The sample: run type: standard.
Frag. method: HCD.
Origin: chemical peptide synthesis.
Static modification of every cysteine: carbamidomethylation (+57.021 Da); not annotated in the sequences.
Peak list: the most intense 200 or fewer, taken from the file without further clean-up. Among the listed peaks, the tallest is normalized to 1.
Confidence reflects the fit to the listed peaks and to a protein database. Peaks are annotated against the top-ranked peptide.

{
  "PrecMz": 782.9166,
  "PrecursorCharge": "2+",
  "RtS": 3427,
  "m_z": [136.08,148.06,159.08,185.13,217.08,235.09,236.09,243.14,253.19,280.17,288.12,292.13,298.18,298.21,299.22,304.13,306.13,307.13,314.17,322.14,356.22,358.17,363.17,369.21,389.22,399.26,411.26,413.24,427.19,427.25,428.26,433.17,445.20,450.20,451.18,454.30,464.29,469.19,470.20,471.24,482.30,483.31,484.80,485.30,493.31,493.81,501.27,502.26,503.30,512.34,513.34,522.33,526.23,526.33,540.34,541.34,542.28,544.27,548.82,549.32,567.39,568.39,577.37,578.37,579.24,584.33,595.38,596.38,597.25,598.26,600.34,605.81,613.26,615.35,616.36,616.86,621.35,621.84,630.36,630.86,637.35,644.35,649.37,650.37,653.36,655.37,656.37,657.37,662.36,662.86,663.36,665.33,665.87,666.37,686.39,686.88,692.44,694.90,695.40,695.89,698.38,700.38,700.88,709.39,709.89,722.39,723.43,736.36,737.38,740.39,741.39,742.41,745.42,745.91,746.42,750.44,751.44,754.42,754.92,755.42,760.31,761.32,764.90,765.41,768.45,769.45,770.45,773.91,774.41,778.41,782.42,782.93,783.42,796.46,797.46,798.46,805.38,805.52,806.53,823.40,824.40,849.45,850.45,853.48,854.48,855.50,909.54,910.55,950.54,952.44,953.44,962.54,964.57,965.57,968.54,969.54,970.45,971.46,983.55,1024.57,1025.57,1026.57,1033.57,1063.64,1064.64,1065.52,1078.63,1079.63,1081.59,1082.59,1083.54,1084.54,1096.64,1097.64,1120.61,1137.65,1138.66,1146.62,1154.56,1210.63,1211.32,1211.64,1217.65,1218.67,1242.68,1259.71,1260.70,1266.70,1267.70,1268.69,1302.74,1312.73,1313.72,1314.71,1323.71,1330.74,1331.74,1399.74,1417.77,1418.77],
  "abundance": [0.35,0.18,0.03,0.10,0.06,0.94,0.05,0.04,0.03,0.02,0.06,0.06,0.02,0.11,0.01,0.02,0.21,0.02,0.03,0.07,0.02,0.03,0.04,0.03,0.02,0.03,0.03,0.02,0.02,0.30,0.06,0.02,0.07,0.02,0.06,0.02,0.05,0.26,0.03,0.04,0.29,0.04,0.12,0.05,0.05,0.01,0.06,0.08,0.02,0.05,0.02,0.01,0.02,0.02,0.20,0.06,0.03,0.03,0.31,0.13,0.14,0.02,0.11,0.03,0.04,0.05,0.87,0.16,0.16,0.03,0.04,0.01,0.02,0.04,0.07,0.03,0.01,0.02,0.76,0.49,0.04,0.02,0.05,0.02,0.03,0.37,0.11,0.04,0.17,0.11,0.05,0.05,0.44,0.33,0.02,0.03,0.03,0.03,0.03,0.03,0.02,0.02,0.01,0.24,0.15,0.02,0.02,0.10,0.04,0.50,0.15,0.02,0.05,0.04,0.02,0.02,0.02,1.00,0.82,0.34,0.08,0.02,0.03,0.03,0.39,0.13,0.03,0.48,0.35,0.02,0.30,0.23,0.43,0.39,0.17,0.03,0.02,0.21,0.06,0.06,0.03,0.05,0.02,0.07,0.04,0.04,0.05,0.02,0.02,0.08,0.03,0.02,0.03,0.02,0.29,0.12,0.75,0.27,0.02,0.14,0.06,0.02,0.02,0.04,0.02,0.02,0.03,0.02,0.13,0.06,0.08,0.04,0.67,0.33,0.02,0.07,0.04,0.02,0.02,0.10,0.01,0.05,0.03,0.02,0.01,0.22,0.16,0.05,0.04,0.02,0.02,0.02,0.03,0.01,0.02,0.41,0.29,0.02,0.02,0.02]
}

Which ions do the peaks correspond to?
148.06 [y1], 235.09 [y2], 306.13 [y3], 469.19 [y4], 597.25 [y5], 760.31 [y6], 970.45 [y8], 1083.54 [y9], 1154.56 [y10], 298.18 [b3], 411.26 [b4], 482.30 [b5], 595.38 [b6], 692.44 [b7], 805.52 [b8], 1096.64 [b10], 1259.71 [b11], 1330.74 [b12], 1417.77 [b13], 217.08 [y2-H2O], 288.12 [y3-H2O], 451.18 [y4-H2O], 579.24 [y5-H2O], 952.44 [y8-H2O], 1065.52 [y9-H2O], 280.17 [b3-H2O], 464.29 [b5-H2O], 577.37 [b6-H2O], 1078.63 [b10-H2O], 1242.68 [b11-NH3], 1312.73 [b12-H2O], 1313.72 [b12-NH3], 567.39 [a6], 1302.74 [a12], 773.91 [prec-H2O(2+)], 159.08 [internal-AS], 185.13 [internal-LA], 292.13 [internal-YQ], 298.21 [internal-LAL], 304.13 [internal-YAS-H2O], 322.14 [internal-YAS], 363.17 [internal-QYA], 369.21 [internal-PSLA], 450.20 [internal-QYAS], 665.33 [internal-PLYQY], 736.36 [internal-PLYQYA], 136.08 [imm Y], 236.09 [y2 iso1], 299.22 [internal-LAL iso1], 307.13 [y3 iso1], 470.20 [y4 iso1], 568.39 [a6 iso1], 578.37 [b6-H2O iso1], 596.38 [b6 iso1], 598.26 [y5 iso1], 774.41 [prec-H2O(2+) iso1], 806.53 [b8 iso1], 953.44 [y8-H2O iso1], 971.46 [y8 iso1], 1079.63 [b10-H2O iso1], 1084.54 [y9 iso1], 1097.64 [b10 iso1], 1260.70 [b11 iso1], 1331.74 [b12 iso1], 1418.77 [b13 iso1]

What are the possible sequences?
LPSLALPLYQYASE
Estimated confidence: 99%